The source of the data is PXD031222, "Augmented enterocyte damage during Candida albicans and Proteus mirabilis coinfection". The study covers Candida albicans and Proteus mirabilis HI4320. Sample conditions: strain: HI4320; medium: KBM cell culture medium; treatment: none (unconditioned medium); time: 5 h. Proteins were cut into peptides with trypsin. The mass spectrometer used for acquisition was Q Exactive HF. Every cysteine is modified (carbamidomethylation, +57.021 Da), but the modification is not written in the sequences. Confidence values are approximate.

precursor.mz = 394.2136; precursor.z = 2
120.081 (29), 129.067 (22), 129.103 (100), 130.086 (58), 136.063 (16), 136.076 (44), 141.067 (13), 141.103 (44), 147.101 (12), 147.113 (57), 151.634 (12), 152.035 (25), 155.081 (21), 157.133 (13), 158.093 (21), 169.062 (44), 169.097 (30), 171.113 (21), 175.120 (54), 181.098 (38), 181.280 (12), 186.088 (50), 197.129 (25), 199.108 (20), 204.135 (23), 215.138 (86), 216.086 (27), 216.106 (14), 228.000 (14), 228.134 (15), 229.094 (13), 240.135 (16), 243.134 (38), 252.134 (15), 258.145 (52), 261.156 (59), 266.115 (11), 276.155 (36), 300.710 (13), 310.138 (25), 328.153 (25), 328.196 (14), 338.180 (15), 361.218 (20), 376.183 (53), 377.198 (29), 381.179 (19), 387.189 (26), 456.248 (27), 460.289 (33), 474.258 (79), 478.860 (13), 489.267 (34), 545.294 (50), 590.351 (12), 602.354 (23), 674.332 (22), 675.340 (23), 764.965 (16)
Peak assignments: y1 +K = 147.113; y2 +E = 276.155; y3 +T = 377.198; y4 +P = 474.258; y5 +A = 545.294; y6 +E = 674.332; b2 +IE = 243.134; y1-H2O = 129.103; y1-NH3 = 130.086; y2-H2O = 258.145; y4-H2O = 456.248; a2 = 215.138
Candidate peptides:
  IEAPTEK 99%
PTMs: none
Formula: C34H58N8O13
Monoisotopic mass: 786.4123 Da
Precursor error: +0.4 ppm
Explained intensity: 36%
Bonds covered: 6 of 6
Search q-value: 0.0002
From protein: N-acetyltransferase domain-containing protein (PMI3113, B4F0S6)
Position in protein: 203-209
Organism: Proteus mirabilis
Observed mass: 786.413 Da
Residues whose order the peaks leave open: none